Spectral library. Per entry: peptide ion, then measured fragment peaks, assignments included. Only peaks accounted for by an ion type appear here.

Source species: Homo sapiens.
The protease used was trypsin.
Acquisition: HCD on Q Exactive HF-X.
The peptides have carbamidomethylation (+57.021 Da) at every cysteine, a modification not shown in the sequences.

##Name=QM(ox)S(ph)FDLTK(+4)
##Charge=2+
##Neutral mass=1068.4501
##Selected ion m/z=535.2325
Ion m/z	norm. int. (%)	annotation
215.139	9	int(LT)
234.175	23	y(2)-H2O+
252.186	100	y(2)+
259.074	32	b(2)-NH3+
276.101	9	b(2)+
365.270	57	y(3)+
477.238	32	int(FDLT)
480.297	64	y(4)+
486.243	16	precursor-H3PO4++
627.365	23	y(5)+
687.186	34	b(5)-H2O+
696.388	83	y(6)-H3PO4+
794.366	22	y(6)+
800.267	10	b(6)-H2O+
843.424	9	y(7)-H3PO4+
Posterior probability: 99%

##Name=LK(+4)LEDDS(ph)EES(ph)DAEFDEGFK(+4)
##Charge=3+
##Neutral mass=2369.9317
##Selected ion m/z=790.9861
Ion m/z	norm. int. (%)	annotation
201.088	7	int(AE)
246.212	26	b(2)+
298.207	9	y(2)+
355.229	29	y(3)+
359.295	10	b(3)+
466.261	11	y(4)-H2O+
484.271	33	y(4)+
488.339	8	b(4)+
599.299	35	y(5)+
603.368	10	b(5)+
664.267	8	b(11)-H3PO4++
718.400	7	b(6)+
746.367	100	y(6)+
857.398	16	y(7)-H2O+
875.410	75	y(7)+
916.459	18	b(8)-H3PO4+
946.448	32	y(8)+
1045.500	8	b(9)-H3PO4+
1061.470	10	y(9)+
1130.503	10	y(10)-H3PO4+
1259.535	13	y(11)-H3PO4+
Posterior probability: 99%

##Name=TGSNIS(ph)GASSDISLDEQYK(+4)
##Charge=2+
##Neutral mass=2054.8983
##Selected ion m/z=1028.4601
Ion m/z	norm. int. (%)	annotation
202.082	12	int(SN)
314.203	32	y(2)+
342.142	25	b(4)-H2O+
360.152	36	b(4)+
425.234	11	y(3)-NH3+
442.261	18	y(3)+
445.244	23	a(5)+
456.209	12	b(5)-NH3+
473.237	21	b(5)+
553.294	12	y(4)-H2O+
571.304	42	y(4)+
599.279	10	b(7)-H3PO4+
670.318	28	b(8)-H3PO4+
686.331	49	y(5)+
799.417	24	y(6)+
799.900	11	y(15)-H3PO4++
800.409	21	y(15)-H3PO4++ 13C
856.919	10	y(16)-H3PO4++
886.447	100	y(7)+
979.468	29	precursor-H3PO4++
999.531	43	y(8)+
1072.503	11	b(12)-H3PO4+
1114.557	32	y(9)+
1201.591	46	y(10)+
1288.625	100	y(11)+
1359.660	29	y(12)+
1416.680	42	y(13)+
1485.706	55	y(14)-H3PO4+
1583.684	21	y(14)+
1598.789	28	y(15)-H3PO4+
Posterior probability: 99%

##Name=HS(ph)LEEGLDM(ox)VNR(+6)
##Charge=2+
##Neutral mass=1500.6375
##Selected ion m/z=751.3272
Ion m/z	norm. int. (%)	annotation
207.088	16	b(2)-H3PO4+
305.065	15	b(2)+
449.214	7	b(4)-H3PO4+
477.289	12	y(4)-CH4SO+
541.287	10	y(4)+
547.190	7	b(4)+
578.261	6	b(5)-H3PO4+
702.339	100	precursor-H3PO4++
719.326	25	precursor-CH4SO++
762.421	12	y(7)-CH4SO+
826.422	15	y(7)+
863.390	9	b(8)-H3PO4+
891.467	10	y(8)-CH4SO+
955.463	13	y(8)+
1020.504	12	y(9)-CH4SO+
1084.506	13	y(9)+
1133.594	15	y(10)-CH4SO+
1197.595	11	y(10)+
1266.620	14	y(11)-H3PO4+
Posterior probability: 99%

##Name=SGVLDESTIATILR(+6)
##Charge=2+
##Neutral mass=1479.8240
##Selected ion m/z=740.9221
Ion m/z	norm. int. (%)	annotation
201.124	6	int(LD-CO)
216.135	3	a(3)+
229.119	9	int(LD)
244.130	67	b(3)+
245.078	4	int(DE)
294.224	9	y(2)+
329.218	4	a(4)+
339.203	2	b(4)-H2O+
357.214	7	b(4)+
407.310	6	y(3)+
454.230	5	b(5)-H2O+
472.240	4	b(5)+
508.355	14	y(4)+
579.394	31	y(5)+
601.289	4	b(6)+
692.481	26	y(6)+
793.528	28	y(7)+
880.557	63	y(8)+
991.591	6	y(9)-H2O+
1009.602	56	y(9)+
1106.616	6	y(10)-H2O+
1107.603	3	y(10)-NH3+
1124.628	100	y(10)+
1237.712	54	y(11)+
Posterior probability: 99%